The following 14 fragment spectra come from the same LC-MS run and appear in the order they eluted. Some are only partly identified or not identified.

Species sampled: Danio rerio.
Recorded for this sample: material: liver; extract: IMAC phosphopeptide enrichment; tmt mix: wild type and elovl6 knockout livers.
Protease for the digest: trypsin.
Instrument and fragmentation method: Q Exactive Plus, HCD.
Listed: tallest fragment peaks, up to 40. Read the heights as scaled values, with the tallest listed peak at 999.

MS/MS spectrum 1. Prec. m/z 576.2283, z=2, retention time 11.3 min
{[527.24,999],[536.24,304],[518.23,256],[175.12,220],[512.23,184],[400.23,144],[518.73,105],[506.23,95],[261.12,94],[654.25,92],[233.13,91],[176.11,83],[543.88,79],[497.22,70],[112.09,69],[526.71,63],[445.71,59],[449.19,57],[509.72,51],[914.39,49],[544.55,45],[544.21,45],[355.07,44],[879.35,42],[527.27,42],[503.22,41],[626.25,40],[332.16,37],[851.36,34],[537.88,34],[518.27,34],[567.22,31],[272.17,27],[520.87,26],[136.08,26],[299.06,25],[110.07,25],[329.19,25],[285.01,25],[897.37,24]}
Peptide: unassigned

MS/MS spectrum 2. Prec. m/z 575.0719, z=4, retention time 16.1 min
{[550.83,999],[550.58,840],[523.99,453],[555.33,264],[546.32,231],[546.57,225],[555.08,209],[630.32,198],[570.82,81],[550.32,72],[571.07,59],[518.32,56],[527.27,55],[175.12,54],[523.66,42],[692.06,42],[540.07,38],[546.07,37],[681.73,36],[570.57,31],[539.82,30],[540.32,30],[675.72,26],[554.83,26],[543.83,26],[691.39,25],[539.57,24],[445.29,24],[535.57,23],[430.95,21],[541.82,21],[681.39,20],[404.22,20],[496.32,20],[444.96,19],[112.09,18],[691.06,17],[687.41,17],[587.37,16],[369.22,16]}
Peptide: [TMT6plex]-K[TMT6plex]APARPPRPGT[Phospho]PETQR
Posterior probability: 0.45
Next best: none
Fragment annotation: imm R-NH3 (112.09); y1+ (175.12); y3+ (404.22); b8+++ (444.96); b8+++ isotope (445.29); b10+++ (496.32); parent-H3PO4++++ (550.58); parent-H3PO4++++ isotope (550.83); parent-H2O++++ (570.57); parent-NH3++++ (570.82); parent-NH3++++ isotope (571.07); y5+ (630.32)

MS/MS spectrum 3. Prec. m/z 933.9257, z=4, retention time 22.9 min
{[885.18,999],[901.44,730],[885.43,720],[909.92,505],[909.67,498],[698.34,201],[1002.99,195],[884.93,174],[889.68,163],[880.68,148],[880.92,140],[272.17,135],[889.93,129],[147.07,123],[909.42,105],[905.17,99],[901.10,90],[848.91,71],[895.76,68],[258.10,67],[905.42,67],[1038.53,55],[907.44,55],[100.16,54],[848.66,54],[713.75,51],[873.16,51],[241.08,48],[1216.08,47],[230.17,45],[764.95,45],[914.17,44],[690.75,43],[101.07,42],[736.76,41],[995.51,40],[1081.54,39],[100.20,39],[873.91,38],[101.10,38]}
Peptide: no peptide assigned

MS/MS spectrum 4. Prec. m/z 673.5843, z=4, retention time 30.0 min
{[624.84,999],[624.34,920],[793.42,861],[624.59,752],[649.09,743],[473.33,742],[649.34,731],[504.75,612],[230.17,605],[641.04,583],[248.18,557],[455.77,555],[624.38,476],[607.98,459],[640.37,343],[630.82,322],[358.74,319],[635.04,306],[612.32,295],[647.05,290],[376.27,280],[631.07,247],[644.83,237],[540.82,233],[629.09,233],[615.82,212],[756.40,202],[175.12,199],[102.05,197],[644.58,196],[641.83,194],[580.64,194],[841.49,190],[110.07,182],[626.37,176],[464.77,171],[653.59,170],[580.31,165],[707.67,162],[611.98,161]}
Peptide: unknown

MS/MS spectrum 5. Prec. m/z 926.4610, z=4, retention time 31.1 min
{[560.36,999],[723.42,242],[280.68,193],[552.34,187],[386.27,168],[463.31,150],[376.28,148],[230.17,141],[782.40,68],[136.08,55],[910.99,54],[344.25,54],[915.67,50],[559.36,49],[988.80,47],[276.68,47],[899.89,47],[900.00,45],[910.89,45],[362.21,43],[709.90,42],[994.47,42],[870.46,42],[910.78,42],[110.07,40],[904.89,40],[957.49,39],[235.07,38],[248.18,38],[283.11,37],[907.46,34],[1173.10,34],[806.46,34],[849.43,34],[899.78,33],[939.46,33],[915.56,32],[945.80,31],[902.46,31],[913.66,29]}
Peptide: [TMT6plex]-RPS[Phospho]PSLNK[TMT6plex]PTELGEGQNSNSNSM[Oxidation]YPSK[TMT6plex]
Posterior probability: 0.90
Next best: none
Chemical formula: C145[13C]12H256N40[15N]3O55PS | Calculated monoisotopic mass: 3701.8329 Da | Explained intensity: 72% | Bonds covered: 8 of 26 | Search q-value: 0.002 | Protein's organism: Danio rerio
Fragment annotation: imm Y (136.08); whole tag (230.17); internal-SM[Oxidation] (235.07); b3-H3PO4++ (276.68); y3++ (280.68); y4++ (362.21); y1+ (376.28); b1+ (386.27); y2+ (463.31); b3-H3PO4+ (552.34); y3+ (560.36); b8++ (709.90); y4+ (723.42); y5-CH4SO+ (806.46); y5+ (870.46); y6+ (957.49)

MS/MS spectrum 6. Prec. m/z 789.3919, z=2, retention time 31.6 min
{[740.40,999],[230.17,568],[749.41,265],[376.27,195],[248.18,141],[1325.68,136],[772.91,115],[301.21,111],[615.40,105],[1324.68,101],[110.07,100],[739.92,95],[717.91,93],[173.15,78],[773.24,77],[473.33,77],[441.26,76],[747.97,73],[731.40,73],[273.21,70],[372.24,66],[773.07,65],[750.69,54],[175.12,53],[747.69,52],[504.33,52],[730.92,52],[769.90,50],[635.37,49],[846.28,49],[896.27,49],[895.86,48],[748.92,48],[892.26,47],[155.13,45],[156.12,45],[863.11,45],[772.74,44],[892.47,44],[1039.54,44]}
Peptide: [TMT6plex]-AAAY[Phospho]EQQMK[TMT6plex]
Posterior probability: 0.45
Next best: none
Fragment annotation: whole tag (230.17); a1+ (273.21); b1+ (301.21); b2+ (372.24); y1+ (376.27); y3+ (635.37); parent-H3PO4++ (740.40); y5+ (892.47)

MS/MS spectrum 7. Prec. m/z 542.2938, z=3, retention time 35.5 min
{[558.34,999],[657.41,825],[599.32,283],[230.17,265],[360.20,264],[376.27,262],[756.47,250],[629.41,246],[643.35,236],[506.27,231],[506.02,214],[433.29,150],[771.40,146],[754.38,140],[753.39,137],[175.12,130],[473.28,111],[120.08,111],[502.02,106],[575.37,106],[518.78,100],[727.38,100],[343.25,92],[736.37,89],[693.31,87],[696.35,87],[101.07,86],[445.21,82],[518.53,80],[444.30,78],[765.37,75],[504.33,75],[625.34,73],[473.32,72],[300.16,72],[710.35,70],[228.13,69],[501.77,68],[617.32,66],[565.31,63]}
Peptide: [TMT6plex]-LTNVVQTS[Phospho]LANR
Posterior probability: 0.65
Next best: [TMT6plex]-LTNVVQT[Phospho]SLANR (0.30)
Protein's organism: Danio rerio
Fragment annotation, assuming the first: imm Q (101.07); y1+ (175.12); internal-VQ (228.13); whole tag (230.17); b1+ (343.25); y3+ (360.20); b2+ (444.30); y4+ (473.28); b3+ (558.34); a4+ (629.41); y6-H3PO4+ (643.35); b4+ (657.41); b5+ (756.47); y7-H3PO4+ (771.40)

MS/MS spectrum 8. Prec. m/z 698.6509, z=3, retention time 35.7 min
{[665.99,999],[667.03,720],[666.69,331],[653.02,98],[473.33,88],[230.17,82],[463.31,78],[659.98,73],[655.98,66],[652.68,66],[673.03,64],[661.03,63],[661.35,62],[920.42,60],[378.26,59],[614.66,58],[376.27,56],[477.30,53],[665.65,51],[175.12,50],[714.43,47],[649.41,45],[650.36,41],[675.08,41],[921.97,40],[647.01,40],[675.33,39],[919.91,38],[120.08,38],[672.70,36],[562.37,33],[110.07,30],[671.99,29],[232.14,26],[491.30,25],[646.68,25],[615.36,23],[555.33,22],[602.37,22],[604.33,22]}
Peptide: unknown

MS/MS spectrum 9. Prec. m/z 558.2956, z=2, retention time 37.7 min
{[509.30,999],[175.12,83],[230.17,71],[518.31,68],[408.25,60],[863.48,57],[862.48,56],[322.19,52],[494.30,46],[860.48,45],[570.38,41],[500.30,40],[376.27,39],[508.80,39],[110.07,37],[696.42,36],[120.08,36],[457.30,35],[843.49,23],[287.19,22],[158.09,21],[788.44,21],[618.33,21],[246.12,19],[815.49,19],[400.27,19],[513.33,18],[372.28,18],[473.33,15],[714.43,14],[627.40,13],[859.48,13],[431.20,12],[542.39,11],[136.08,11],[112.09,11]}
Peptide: [TMT6plex]-GIGLGS[Phospho]FR
Posterior probability: 0.95
Next best: none
Chemical formula: C44[13C]4H80N12[15N]O15P | Calculated monoisotopic mass: 1114.5739 Da | Explained intensity: 71% | Bonds covered: 7 of 7 | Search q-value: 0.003 | Protein's organism: Danio rerio
Fragment annotation: imm R-NH3 (112.09); imm F (120.08); y1-NH3+ (158.09); y1+ (175.12); whole tag (230.17); b1+ (287.19); y2+ (322.19); a2+ (372.28); b2+ (400.27); b3+ (457.30); parent-H3PO4++ (509.30); a4+ (542.39); b4+ (570.38); y6-H3PO4+ (618.33); b5+ (627.40); b6-H3PO4+ (696.42); b7-H3PO4+ (843.49)

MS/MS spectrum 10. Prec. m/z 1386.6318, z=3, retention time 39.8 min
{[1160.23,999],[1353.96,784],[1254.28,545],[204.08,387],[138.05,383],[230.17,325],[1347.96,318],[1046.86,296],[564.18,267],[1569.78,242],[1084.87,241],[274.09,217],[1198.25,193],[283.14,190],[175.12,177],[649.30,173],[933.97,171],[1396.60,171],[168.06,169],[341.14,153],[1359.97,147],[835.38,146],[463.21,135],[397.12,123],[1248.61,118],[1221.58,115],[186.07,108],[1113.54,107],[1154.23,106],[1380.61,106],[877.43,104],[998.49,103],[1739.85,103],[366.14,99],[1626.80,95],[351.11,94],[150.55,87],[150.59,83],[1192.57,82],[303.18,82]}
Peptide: unidentified

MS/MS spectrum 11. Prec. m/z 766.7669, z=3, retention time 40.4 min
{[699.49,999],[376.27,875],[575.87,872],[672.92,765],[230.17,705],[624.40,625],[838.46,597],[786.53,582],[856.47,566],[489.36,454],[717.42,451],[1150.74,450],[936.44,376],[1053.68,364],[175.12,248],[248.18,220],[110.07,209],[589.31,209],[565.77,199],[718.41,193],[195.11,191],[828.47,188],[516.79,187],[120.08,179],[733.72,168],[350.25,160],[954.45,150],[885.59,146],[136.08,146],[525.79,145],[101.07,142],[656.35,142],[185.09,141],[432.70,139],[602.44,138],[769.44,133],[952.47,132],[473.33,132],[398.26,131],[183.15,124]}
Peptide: [TMT6plex]-LSRPYSVDS[Phospho]VVLSLPK[TMT6plex]
Posterior probability: 0.25
Next best: [TMT6plex]-LSRPY[Phospho]SVDSVVLSLPK[TMT6plex] (0.25); [TMT6plex]-LSRPYS[Phospho]VDSVVLSLPK[TMT6plex] (0.10); [TMT6plex]-LS[Phospho]RPYSVDSVVLSLPK[TMT6plex] (0.05)
Fragment annotation, assuming the first: imm Y (136.08); whole tag (230.17); y1+ (376.27); y2+ (473.33); y5+ (786.53); y6+ (885.59); y8-H3PO4+ (1053.68)

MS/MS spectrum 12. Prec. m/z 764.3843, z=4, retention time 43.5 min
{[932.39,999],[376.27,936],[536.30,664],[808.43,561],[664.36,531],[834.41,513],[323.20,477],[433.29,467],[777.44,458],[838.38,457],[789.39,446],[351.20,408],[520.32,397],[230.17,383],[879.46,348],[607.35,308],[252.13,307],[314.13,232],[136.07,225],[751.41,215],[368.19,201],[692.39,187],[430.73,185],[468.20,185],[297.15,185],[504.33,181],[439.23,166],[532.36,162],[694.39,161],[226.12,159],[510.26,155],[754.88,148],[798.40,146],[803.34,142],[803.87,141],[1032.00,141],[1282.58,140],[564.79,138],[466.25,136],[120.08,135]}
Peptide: [TMT6plex]-K[TMT6plex]ES[Phospho]TDS[Phospho]LGGLSPTDATVIQC[Carbamidomethyl]K[TMT6plex]
Posterior probability: 0.45
Next best: [TMT6plex]-K[TMT6plex]EST[Phospho]DS[Phospho]LGGLSPTDATVIQC[Carbamidomethyl]K[TMT6plex] (0.20); [TMT6plex]-K[TMT6plex]ES[Phospho]T[Phospho]DSLGGLSPTDATVIQC[Carbamidomethyl]K[TMT6plex] (0.15)
Fragment annotation, assuming the first: whole tag (230.17); internal-PTD (314.13); y1+ (376.27); y2+ (536.30); y3+ (664.36); b10-H3PO4++ (754.88); y4+ (777.44); b11-H3PO4++ (798.40); b10++ (803.87); b11-H2O++ (838.38)

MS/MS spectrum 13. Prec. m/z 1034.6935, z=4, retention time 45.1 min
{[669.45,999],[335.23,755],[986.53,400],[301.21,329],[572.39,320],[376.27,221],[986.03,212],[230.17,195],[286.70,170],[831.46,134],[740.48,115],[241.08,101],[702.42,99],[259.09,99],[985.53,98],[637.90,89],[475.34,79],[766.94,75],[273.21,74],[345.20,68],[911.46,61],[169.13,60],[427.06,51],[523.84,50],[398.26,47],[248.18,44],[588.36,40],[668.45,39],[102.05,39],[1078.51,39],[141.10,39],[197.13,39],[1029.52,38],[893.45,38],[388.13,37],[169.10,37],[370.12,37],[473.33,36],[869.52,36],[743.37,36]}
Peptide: unidentified

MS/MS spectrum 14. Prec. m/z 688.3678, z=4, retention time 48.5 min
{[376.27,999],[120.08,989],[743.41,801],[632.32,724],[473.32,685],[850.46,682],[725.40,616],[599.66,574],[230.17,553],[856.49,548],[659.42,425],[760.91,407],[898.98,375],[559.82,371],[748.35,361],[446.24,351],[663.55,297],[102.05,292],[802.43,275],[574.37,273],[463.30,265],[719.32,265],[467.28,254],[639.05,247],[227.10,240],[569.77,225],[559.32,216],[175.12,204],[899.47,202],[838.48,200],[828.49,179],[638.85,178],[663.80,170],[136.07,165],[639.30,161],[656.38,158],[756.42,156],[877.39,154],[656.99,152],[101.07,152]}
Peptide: no peptide assigned